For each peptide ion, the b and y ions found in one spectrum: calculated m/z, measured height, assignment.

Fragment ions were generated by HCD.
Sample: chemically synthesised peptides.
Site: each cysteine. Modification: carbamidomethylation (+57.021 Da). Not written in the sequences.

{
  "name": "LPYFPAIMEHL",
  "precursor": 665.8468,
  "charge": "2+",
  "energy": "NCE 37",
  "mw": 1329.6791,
  "peakList": [[810.418, 100, "y7"], [269.161, 99, "y2"], [211.144, 54, "b2"], [529.244, 34, "y4"], [398.203, 22, "y3"], [642.328, 21, "y5"], [405.713, 17, "y7++"], [1120.550, 15, "y9"], [713.365, 14, "y6"], [521.276, 11, "b4"]]
}

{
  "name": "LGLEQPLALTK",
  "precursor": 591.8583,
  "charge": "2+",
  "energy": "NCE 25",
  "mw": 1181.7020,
  "peakList": [[642.419, 100, "y6"], [899.520, 50, "y8"], [770.477, 44, "y7"], [541.298, 31, "b5"], [506.806, 30, "y9++"], [284.197, 30, "b3"], [413.239, 29, "b4"], [1069.625, 27, "y10"], [248.160, 23, "y2"], [171.113, 18, "b2"], [147.113, 15, "y1"], [361.245, 15, "y3"], [535.316, 13, "y10++"], [432.282, 12, "y4"], [450.263, 9, "y8++"], [1012.604, 8, "y9"], [935.556, 8, "b9"], [751.435, 7, "b7"], [822.472, 7, "b8"], [321.713, 3, "y6++"], [385.742, 3, "y7++"]]
}

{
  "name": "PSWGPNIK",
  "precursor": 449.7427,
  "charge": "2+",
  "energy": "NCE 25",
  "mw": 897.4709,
  "peakList": [[801.425, 100, "y7"], [714.393, 89, "y6"], [528.314, 47, "y5"], [185.092, 43, "b2"], [471.293, 12, "y4"], [147.113, 9, "y1"], [752.373, 6, "b7"], [639.289, 5, "b6"], [371.171, 5, "b3"], [357.700, 3, "y6++"], [260.197, 3, "y2"], [428.193, 3, "b4"]]
}

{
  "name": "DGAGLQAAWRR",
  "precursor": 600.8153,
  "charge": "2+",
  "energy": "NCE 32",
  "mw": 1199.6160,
  "peakList": [[543.302, 100, "y10++"], [175.119, 8, "y1"], [301.114, 5, "b4"], [173.056, 3, "b2"], [244.093, 3, "b3"], [1026.512, 3, "b10"], [479.272, 3, "y8++"], [414.198, 2, "b5"], [659.374, 2, "y5"], [787.432, 2, "y6"], [514.791, 2, "y9++"], [588.336, 1, "y4"], [613.294, 1, "b7"], [394.220, 1, "y6++"], [450.762, 1, "y7++"], [542.257, 1, "b6"], [684.331, 1, "b8"], [517.299, 1, "y3"], [331.220, 1, "y2"], [957.538, 1, "y8"], [330.190, 1, "y5++"], [900.516, 1, "y7"]]
}

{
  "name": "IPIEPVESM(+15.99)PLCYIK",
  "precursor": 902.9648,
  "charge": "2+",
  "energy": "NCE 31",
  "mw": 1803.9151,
  "peakList": [[211.144, 100, "b2"], [453.271, 64, "b4"], [1352.659, 60, "y11"], [793.428, 54, "y6"], [676.833, 21, "y11++"], [324.228, 19, "b3"], [583.291, 16, "y4"], [1156.538, 15, "y9"], [1027.495, 14, "y8"], [1012.502, 12, "b9"], [1481.701, 12, "y12"], [846.423, 11, "y14++"], [147.113, 10, "y1"], [423.260, 10, "y3"], [260.197, 8, "y2"], [940.463, 6, "y7"], [1255.606, 5, "y10"], [1594.786, 5, "y13"], [778.435, 4, "b7"], [649.392, 4, "b6"], [741.354, 3, "y12++"], [550.324, 3, "b5"], [696.375, 2, "y5"], [865.467, 1, "b8"], [1382.669, 1, "b12"], [1222.639, 1, "b11"], [1109.555, 1, "b10"], [628.307, 1, "y10++"]]
}

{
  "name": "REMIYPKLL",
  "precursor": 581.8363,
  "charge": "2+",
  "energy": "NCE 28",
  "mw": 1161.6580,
  "peakList": [[693.339, 100, "b5"], [516.289, 67, "b8++"], [918.487, 45, "b7"], [530.276, 18, "b4"], [245.186, 16, "y2"], [470.334, 14, "y4"], [459.747, 6, "b7++"], [633.397, 3, "y5"], [790.392, 3, "b6"], [132.102, 3, "y1"], [347.173, 2, "b5++"], [373.281, 2, "y3"], [395.699, 2, "b6++"]]
}

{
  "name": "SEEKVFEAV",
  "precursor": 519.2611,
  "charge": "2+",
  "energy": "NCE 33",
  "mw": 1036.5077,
  "peakList": [[118.086, 100, "y1"], [189.123, 67, "y2"], [217.082, 50, "b2"], [849.399, 35, "b7"], [573.288, 34, "b5"], [720.356, 24, "b6"], [821.440, 22, "y7"], [346.124, 17, "b3"], [920.436, 16, "b8"], [474.219, 13, "b4"], [692.398, 10, "y6"], [425.203, 3, "b7++"], [465.234, 2, "y4"], [318.166, 2, "y3"], [360.682, 1, "b6++"], [950.483, 1, "y8"], [564.303, 1, "y5"]]
}

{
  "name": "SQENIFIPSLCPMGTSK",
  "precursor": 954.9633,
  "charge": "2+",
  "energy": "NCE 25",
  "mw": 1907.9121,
  "peakList": [[1077.507, 100, "y10"], [832.420, 24, "b7"], [572.267, 20, "b5"], [1337.659, 19, "y12"], [719.336, 15, "b6"], [1190.591, 13, "y11"], [620.307, 8, "y6"], [459.183, 7, "b4"], [780.338, 5, "y7"], [216.098, 4, "b2"], [345.140, 4, "b3"], [980.454, 2, "y9"], [392.214, 2, "y4"], [234.145, 1, "y2"], [1450.743, 1, "y13"], [1289.620, 1, "b11"], [1129.589, 1, "b10"], [893.422, 1, "y8"], [929.473, 1, "b8"], [1564.786, 1, "y14"], [335.193, 1, "y3"], [147.113, 1, "y1"], [1016.505, 1, "b9"], [523.254, 1, "y5"]]
}

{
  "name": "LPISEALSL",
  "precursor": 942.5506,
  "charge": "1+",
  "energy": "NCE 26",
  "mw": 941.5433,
  "peakList": [[611.340, 100, "b6"], [724.424, 64, "b7"], [811.456, 26, "b8"], [540.303, 21, "b5"], [829.467, 11, "y8"], [211.144, 8, "b2"], [411.260, 7, "b4"], [324.228, 7, "b3"], [619.330, 6, "y6"], [532.298, 2, "y5"], [219.134, 1, "y2"], [403.255, 1, "y4"], [732.414, 1, "y7"], [332.218, 1, "y3"]]
}

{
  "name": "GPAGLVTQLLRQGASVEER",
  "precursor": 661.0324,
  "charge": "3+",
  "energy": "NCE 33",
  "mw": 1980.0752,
  "peakList": [[793.436, 100, "y14++"], [878.489, 87, "y16++"], [743.902, 71, "y13++"], [914.008, 71, "y17++"], [155.081, 28, "b2"], [849.979, 28, "y15++"], [226.119, 16, "b3"], [304.162, 15, "y2"], [693.378, 14, "y12++"], [396.224, 12, "b5"], [175.119, 9, "y1"], [283.140, 9, "b4"], [629.349, 7, "y11++"], [572.807, 7, "y10++"], [516.265, 6, "y9++"], [495.293, 5, "b6"], [875.422, 5, "y8"], [747.363, 5, "y7"], [619.305, 3, "y5"], [690.342, 3, "y6"], [433.204, 2, "y3"], [532.273, 1, "y4"], [553.838, 1, "b11++"], [724.399, 1, "b8"], [596.340, 1, "b7"]]
}

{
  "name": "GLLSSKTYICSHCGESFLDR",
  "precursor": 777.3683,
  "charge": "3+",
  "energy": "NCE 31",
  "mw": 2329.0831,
  "peakList": [[872.875, 100, "y14++"], [983.425, 100, "y8"], [1023.954, 86, "y17++"], [823.394, 70, "y7"], [175.119, 54, "y1"], [980.438, 50, "y16++"], [822.351, 44, "y13++"], [1367.547, 44, "y11"], [684.277, 41, "y11++"], [1080.496, 40, "y18++"], [171.113, 39, "b2"], [936.922, 39, "y15++"], [560.746, 36, "y9++"], [637.330, 29, "y5"], [1207.516, 29, "y10"], [1120.484, 28, "y9"], [740.819, 25, "y12++"], [284.197, 23, "b3"], [604.262, 17, "y10++"], [766.373, 14, "y6"], [687.404, 11, "b7"], [371.229, 7, "b4"], [1643.694, 7, "y13"], [850.467, 5, "b8"], [290.146, 5, "y2"], [963.551, 5, "b9"], [550.298, 5, "y4"], [403.230, 4, "y3"]]
}

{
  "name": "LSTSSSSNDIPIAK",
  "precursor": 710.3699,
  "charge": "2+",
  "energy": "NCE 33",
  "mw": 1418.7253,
  "peakList": [[428.287, 100, "y4"], [218.150, 22, "y2"], [201.123, 15, "b2"], [1031.537, 14, "y10"], [944.505, 14, "y9"], [541.371, 12, "y5"], [1118.569, 11, "y11"], [857.473, 10, "y8"], [147.113, 8, "y1"], [770.441, 7, "y7"], [1219.616, 6, "y12"], [656.398, 4, "y6"], [1306.649, 4, "y13"], [331.234, 4, "y3"], [879.369, 3, "b9"], [559.788, 1, "y11++"], [302.171, 1, "b3"], [389.203, 1, "b4"], [476.235, 1, "b5"], [472.756, 1, "y9++"]]
}

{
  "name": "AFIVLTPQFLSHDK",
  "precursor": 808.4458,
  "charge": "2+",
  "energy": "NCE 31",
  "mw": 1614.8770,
  "peakList": [[971.495, 100, "y8"], [332.197, 87, "b3"], [219.113, 65, "b2"], [1072.542, 57, "y9"], [1185.626, 48, "y10"], [431.265, 33, "b4"], [1284.695, 26, "y11"], [486.231, 24, "y4"], [399.199, 10, "y3"], [536.775, 10, "y9++"], [746.383, 8, "y6"], [599.315, 7, "y5"], [544.349, 7, "b5"], [147.113, 6, "y1"], [699.393, 5, "y12++"], [262.140, 3, "y2"], [593.317, 2, "y10++"], [874.442, 2, "y7"], [645.397, 2, "b6"], [1397.779, 2, "y12"]]
}